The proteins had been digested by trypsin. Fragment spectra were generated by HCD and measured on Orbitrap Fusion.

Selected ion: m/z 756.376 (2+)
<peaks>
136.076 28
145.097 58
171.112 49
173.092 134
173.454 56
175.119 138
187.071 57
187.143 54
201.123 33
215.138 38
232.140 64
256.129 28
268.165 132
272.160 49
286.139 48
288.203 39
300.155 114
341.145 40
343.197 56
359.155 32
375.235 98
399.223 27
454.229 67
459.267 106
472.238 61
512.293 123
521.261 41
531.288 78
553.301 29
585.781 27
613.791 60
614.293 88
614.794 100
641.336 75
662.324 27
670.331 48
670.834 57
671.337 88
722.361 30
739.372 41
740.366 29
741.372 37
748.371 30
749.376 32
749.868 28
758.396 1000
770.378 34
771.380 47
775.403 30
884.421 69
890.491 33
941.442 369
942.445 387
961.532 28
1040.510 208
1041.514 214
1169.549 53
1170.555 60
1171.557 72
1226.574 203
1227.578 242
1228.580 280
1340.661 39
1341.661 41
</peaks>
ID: ATIGEVGNEEHSLR
Estimated probability: 0.99
Other contenders: -
Modifications: none
Elemental formula: C62H102N20O24
Explained intensity: 64%
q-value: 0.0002
Measured neutral mass: 1510.737 Da
What each peak is: y1+ at 175.119, y2+ at 288.203, y3+ at 375.235, y4+ at 512.293, y5+ at 641.336, y6+ at 770.378, y7+ at 884.421, y8+ at 941.442, y9+ at 1040.510, y10+ at 1169.549, y11+ at 1226.574, y11++ at 613.791, y12++ at 670.331, b2+ at 173.092, b4+ at 343.197, b5+ at 472.238, b3-H2O+ at 268.165, b5-H2O+ at 454.229, b6-H2O+ at 553.301, a2+ at 145.097, internal-TIG at 272.160, internal-GEV at 286.139, internal-IGE at 300.155, internal-IGEV at 399.223, y11++ 13C at 614.293, y11++ 13C2 at 614.794, y12++ 13C at 670.834, y12++ 13C2 at 671.337, y8+ 13C at 942.445, y9+ 13C at 1041.514, y10+ 13C at 1170.555, y10+ 13C2 at 1171.557, y11+ 13C at 1227.578, y11+ 13C2 at 1228.580